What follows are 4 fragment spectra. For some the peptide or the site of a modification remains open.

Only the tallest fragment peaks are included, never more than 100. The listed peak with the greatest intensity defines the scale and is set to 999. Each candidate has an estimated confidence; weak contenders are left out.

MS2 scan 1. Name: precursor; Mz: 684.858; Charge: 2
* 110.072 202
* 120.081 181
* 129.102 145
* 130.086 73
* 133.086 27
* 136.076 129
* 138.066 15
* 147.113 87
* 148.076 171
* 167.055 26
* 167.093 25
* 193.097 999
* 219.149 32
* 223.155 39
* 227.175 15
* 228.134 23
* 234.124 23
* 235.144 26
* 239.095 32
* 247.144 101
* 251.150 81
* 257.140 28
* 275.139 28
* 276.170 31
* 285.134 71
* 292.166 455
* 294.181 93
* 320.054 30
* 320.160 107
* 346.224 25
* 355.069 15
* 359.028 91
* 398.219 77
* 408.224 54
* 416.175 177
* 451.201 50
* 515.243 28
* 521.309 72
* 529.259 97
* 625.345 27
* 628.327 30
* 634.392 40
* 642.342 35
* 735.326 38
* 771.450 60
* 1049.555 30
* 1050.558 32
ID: (cam)-YVMFHLINFK - favoured, 75% / something unlisted - outside chance, 25%
What each peak is: a1+ at 193.097; a2+ at 292.166; imm. H at 110.072; imm. F at 120.081; int MFH at 416.175; y1-H2O+ at 129.102; imm. Y at 136.076; b2+ at 320.160; int MFHL at 529.259; y2+ at 294.181; y1+ at 147.113; int HL at 251.150; int FHL at 398.219; y1-NH3+ at 130.086; y4+ at 521.309; int FH at 285.134; y6+ at 771.450; y3+ at 408.224; b3+ at 451.201; y5+ at 634.392; int HL-CO at 223.155; b5+ at 735.326; y8+ M+1 at 1050.558; y2-H2O+ at 276.170; y8+ at 1049.555; int VMFH at 515.243; int FH-CO at 257.140; int IN at 228.134; int LI at 227.175

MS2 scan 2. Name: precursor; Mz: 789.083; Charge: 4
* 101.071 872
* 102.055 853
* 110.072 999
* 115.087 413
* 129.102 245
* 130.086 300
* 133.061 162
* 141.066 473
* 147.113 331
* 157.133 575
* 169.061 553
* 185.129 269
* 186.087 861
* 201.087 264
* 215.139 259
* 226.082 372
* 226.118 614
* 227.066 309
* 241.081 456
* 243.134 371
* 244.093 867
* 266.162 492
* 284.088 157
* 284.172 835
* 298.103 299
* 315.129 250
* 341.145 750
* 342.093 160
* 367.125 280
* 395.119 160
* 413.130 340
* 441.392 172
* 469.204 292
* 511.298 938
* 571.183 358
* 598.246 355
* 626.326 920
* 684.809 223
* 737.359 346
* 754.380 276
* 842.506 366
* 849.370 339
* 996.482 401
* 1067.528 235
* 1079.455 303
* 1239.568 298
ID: ANEDDENSPQDQEALEEGDANQQN(deam)GGIHK - probable, 90%
What each peak is: imm. H at 110.072; y5+ at 511.298; y6+ at 626.326; imm. Q at 101.071; int NE at 244.093; b2+ at 186.087; imm. E at 102.055; y2+ at 284.172; int PQD at 341.145; int PQ at 226.118; int AL-CO at 157.133; b2-NH3+ at 169.061; y2-H2O+ at 266.162; y9+ at 996.482; int NE-H2O at 226.082; int LE at 243.134; int PQDQE at 598.246; y7-NH3+ at 737.359; b4-NH3+ at 413.130; y1+ at 147.113; y1-NH3+ at 130.086; b3-NH3+ at 298.103; y12+ at 1239.568; int PQDQ at 469.204; y7+ at 754.380; int AL at 185.129; int EA at 201.087; int LE-CO at 215.139; b3+ at 315.129; y1-H2O+ at 129.102; y10+ at 1067.528; y13++ at 684.809

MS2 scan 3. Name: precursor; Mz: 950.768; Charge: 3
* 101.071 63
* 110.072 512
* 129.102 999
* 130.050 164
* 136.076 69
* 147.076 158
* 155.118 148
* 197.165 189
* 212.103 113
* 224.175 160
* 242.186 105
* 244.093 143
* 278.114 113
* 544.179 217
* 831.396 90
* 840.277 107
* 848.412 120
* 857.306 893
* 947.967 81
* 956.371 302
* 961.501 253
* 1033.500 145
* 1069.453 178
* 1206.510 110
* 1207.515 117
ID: KLAEEYNIPNENTQHLVPTDTC(cam)NQ + a sodium ion in place of a proton (+21.982 Da) (site open) - uncertain, 40% / something unlisted - uncertain, 60%
What each peak is: y7+ at 857.306; imm. H at 110.072; y8+ at 956.371; b8+ at 961.501; y9+ at 1069.453; y1-NH3+ at 130.050; b2-H2O+ at 224.175; y1+ at 147.076; y2-NH3+ at 244.093; b7+ at 848.412; y10+ M+1 at 1207.515; int PN at 212.103; int YN at 278.114; y10+ at 1206.510; y7-NH3+ at 840.277; b2+ at 242.186; b7-NH3+ at 831.396; b16++ at 947.967; imm. Y at 136.076; imm. Q at 101.071

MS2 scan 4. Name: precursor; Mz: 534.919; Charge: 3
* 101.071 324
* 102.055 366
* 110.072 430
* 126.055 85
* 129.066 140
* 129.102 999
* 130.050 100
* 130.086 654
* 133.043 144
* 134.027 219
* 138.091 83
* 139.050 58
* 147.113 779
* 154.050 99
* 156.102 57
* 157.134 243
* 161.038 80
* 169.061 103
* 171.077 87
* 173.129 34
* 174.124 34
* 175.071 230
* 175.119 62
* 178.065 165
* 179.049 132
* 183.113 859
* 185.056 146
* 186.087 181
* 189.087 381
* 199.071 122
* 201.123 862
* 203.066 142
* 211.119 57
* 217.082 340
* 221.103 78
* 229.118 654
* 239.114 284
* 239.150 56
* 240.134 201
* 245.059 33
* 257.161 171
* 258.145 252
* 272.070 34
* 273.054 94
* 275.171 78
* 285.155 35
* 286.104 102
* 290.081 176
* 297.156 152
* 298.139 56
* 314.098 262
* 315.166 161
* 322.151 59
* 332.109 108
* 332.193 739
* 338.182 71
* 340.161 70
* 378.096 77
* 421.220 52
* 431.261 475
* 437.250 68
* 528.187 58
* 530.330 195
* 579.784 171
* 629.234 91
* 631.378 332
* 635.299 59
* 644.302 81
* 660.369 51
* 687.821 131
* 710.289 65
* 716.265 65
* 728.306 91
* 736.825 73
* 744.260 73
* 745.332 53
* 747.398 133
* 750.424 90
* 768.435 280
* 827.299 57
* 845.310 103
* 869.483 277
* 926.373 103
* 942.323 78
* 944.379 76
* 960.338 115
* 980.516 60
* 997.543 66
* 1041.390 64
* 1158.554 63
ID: LDSEC(cam)Q(deam)THTVVGQK - secure, 99%
What each peak is: y1-H2O+ at 129.102; a2+ at 201.123; y1+ at 147.113; y3+ at 332.193; y1-NH3+ at 130.086; b2+ at 229.118; y4+ at 431.261; imm. H at 110.072; int SE-CO at 189.087; imm. E at 102.055; int SE at 217.082; y6+ at 631.378; imm. Q at 101.071; int TH at 239.114; y7+ at 768.435; y8+ at 869.483; int DSE-H2O at 314.098; y2-NH3+ at 258.145; int DS-CO at 175.071; y5+ at 530.330; int GQ at 186.087; int EC(cam) at 290.081; y10++ at 579.784; y2-H2O+ at 257.161; y3-NH3+ at 315.166; int DS-H2O at 185.056; imm. C(cam) at 133.043; int DS at 203.066; y12++ at 687.821; int SE-H2O at 199.071; int DSE at 332.109; y7-H2O+ at 750.424; y2++ at 138.091; y11++ at 644.302; int TH-H2O at 221.103; y2+ at 275.171; y13-NH3++ at 736.825; int HTV at 338.182; int THT at 340.161; int HTVV at 437.250; y10+ at 1158.554; y9-H2O+ at 980.516; int THT-H2O at 322.151; y11-H2O++ at 635.299; int C(cam)Q(deam)TH at 528.187; int TH-CO at 211.119; b3-H2O+ at 298.139; y13++ at 745.332; int VGQ at 285.155; int EC(cam)-H2O at 272.070

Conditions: The sample is from Rattus norvegicus. Scent marks, urine or clitoral gland extracts diluted in 25 mM ammonium bicarbonate, in-solution trypsin digestion; nanoLC C18 (50 cm) 3-40% acetonitrile gradient, Q Exactive or Q Exactive HF, DDA top-10 HCD, label-free quantification. Proteins were cut into peptides with trypsin.